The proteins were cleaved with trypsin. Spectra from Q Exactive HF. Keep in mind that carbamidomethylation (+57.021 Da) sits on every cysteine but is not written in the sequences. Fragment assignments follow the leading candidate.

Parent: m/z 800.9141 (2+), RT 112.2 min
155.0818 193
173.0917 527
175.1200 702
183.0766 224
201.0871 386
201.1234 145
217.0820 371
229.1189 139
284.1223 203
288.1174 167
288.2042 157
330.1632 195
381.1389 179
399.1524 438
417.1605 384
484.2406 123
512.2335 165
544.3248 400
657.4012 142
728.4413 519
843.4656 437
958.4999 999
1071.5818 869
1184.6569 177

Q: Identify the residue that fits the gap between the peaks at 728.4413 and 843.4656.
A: Gap 115.0243: aspartate (D), residue mass 115.0269.

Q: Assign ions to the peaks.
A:
175.12 → y1 +R
288.20 → y2 +L
544.32 → y4 +QQ
657.40 → y5 +L
728.44 → y6 +A
843.47 → y7 +D
958.50 → y8 +D
1071.58 → y9 +L
1184.66 → y10 +L
201.09 → b2 +EA
417.16 → b4 +TD
183.08 → b2-H2O
284.12 → b3-H2O
399.15 → b4-H2O
512.23 → b5-H2O
173.09 → a2
201.12 → internal DL-CO
217.08 → internal TD
229.12 → internal DL
288.12 → internal ATD

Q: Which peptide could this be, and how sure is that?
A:
* EATDLLDDALQQLR, probability 99%

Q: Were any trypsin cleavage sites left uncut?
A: None.

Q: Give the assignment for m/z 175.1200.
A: m/z 175.1200: y1, the last residue (R), charge 1+.

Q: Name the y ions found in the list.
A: y1, y2, y4, y5, y6, y7, y8, y9 and y10.

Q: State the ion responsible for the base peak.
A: m/z 958.4999 corresponds to y8, i.e. the last 8 residues (DDALQQLR), charge 1+.